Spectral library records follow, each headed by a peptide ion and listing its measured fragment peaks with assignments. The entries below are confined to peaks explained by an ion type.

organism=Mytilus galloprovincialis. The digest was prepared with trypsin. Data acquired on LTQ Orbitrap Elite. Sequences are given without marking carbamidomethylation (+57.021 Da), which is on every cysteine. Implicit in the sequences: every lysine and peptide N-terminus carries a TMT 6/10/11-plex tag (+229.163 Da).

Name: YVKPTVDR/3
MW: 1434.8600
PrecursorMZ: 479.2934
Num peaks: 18
112.087 5 imm(R-NH3)
136.076 13 imm(Y)
158.093 11 y1-NH3
175.119 93 y1
230.170 100 whole tag
273.119 12 y2-NH3
365.239 15 a1
393.234 24 b1
464.306 5 a2
490.260 4 y4
492.302 15 b2
570.287 12 y5-NH3
587.315 40 y5
821.563 5 a3
849.559 34 b3
1019.661 5 a5
1029.644 6 b5-H2O
1047.661 14 b5
ID confidence: firm

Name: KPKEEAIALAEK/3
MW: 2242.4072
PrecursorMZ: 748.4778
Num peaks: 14
230.170 100 whole tag
376.275 26 y1
505.318 14 y2
559.432 14 a1
576.354 20 y3
587.428 34 b1
650.413 13 b5^2
689.441 12 y4
760.478 25 y5
873.555 4 y6
1342.861 10 a6
1370.859 22 b6
1483.933 16 b7
1554.981 25 b8
ID confidence: firm

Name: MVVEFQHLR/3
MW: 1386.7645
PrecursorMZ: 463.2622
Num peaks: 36
101.071 6 imm(Q)
102.055 14 imm(E)
110.071 25 imm(H)
120.081 52 imm(F)
158.092 4 y1-NH3
175.119 31 y1
223.155 10 internal-HL-CO
230.170 24 whole tag
251.150 11 internal-HL
266.125 4 internal-QH
268.650 2 y4-NH3^2
271.176 6 y2-NH3
288.203 23 y2
333.216 21 a1
361.211 80 b1
379.209 2 internal-QHL
408.235 13 y3-NH3
413.193 5 internal-FQH
425.262 34 y3
432.284 23 a2
460.279 100 b2
531.352 9 a3
535.309 2 y4-H2O
536.293 19 y4-NH3
553.320 20 y4
559.347 43 b3
660.395 10 a4
683.364 4 y5-NH3
688.390 30 b4
700.389 17 y5
807.466 3 a5
811.420 3 y6-H2O
812.409 4 y6-NH3
829.431 11 y6
835.460 2 b5
928.492 3 y7
ID confidence: firm

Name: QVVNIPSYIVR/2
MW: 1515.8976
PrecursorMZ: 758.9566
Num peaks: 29
136.076 36 imm(Y)
175.119 56 y1
230.170 95 whole tag
257.161 13 y2-NH3
274.188 11 y2
313.187 18 internal-VVN
330.145 19 internal-PSY-H2O
330.234 38 a1
348.155 40 internal-PSY
358.229 77 b1
429.302 14 a2
457.297 56 b2
461.240 21 internal-IPSY
528.371 6 a3
550.334 7 y4
556.365 35 b3
560.309 7 internal-PSYIV
642.414 8 a4
670.409 100 b4
717.393 17 y6-NH3
734.419 45 y6
755.499 8 a5
783.493 40 b5
847.499 11 y7
961.547 29 y8
967.577 13 b7
1060.616 28 y9
1159.682 35 y10
1516.905 22 prec
ID confidence: firm

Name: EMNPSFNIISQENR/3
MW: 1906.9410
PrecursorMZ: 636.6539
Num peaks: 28
120.081 46 imm(F)
167.081 8 internal-PS-H2O
175.119 11 y1
185.093 4 internal-PS
216.098 8 internal-SQ
230.170 26 whole tag
262.118 7 internal-FN
272.135 7 y2-NH3
289.161 11 y2
331.218 5 a1
345.141 3 internal-SQE
359.213 21 b1
418.205 5 y3
462.259 7 a2
490.254 30 b2
546.263 3 y4
576.301 19 a3
604.296 100 b3
616.268 4 y5-NH3
633.294 43 y5
701.350 5 b4
728.368 4 y6-H2O
746.379 46 y6
760.385 7 a5
770.370 18 b5-H2O
788.380 22 b5
859.463 7 y7
1049.490 15 b7
ID confidence: firm